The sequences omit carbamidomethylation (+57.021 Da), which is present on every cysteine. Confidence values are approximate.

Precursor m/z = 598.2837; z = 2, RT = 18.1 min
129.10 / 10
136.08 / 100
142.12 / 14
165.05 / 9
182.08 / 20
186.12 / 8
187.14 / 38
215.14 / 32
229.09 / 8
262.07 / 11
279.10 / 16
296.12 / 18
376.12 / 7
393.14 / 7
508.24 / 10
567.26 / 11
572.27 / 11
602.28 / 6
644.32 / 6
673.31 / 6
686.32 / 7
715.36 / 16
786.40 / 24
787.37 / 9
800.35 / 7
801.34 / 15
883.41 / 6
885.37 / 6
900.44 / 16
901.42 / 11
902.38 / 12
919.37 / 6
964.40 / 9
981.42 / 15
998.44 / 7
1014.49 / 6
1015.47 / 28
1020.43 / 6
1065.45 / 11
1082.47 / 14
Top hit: ITGKEDAANNY
Chance of being right: 0.99
Mods: none; Molecular formula: C50H78N14O20; Intensity explained: 64%; Bond coverage: 7 of 10; Residues the ladder does not order: G3-D6
Peaks accounted for:
129.10 / 10 n/a
136.08 / 100 immonium Y
142.12 / 14 n/a
165.05 / 9 n/a
182.08 / 20 y_1
186.12 / 8 GK internal
187.14 / 38 a_2
215.14 / 32 b_2
229.09 / 8 NN internal
262.07 / 11 n/a
279.10 / 16 y_2-17
296.12 / 18 y_2
376.12 / 7 n/a
393.14 / 7 y_3-17
508.24 / 10 n/a
567.26 / 11 n/a
572.27 / 11 n/a
602.28 / 6 n/a
644.32 / 6 b_6
673.31 / 6 n/a
686.32 / 7 n/a
715.36 / 16 b_7
786.40 / 24 b_8
787.37 / 9 n/a
800.35 / 7 n/a
801.34 / 15 n/a
883.41 / 6 b_9-17
885.37 / 6 n/a
900.44 / 16 b_9
901.42 / 11 n/a
902.38 / 12 n/a
919.37 / 6 n/a
964.40 / 9 y_9-17
981.42 / 15 y_9
998.44 / 7 n/a
1014.49 / 6 b_10
1015.47 / 28 n/a
1020.43 / 6 n/a
1065.45 / 11 y_10-17
1082.47 / 14 y_10

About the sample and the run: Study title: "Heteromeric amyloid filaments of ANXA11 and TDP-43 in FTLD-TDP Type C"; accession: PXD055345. The sample was taken from Homo sapiens. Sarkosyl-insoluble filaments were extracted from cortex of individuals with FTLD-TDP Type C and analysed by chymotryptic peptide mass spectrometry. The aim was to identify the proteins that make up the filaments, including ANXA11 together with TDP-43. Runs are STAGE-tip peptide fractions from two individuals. Conditions of this sample: material: prefrontal cortex, sarkosyl-insoluble filament extract; clinical group: FTLD-TDP type C; extract: sarkosyl-insoluble, chymotrypsin digest; fraction: 1. Proteolysis: chymotrypsin. The spectra come from Q Exactive Plus, and fragmentation was by HCD.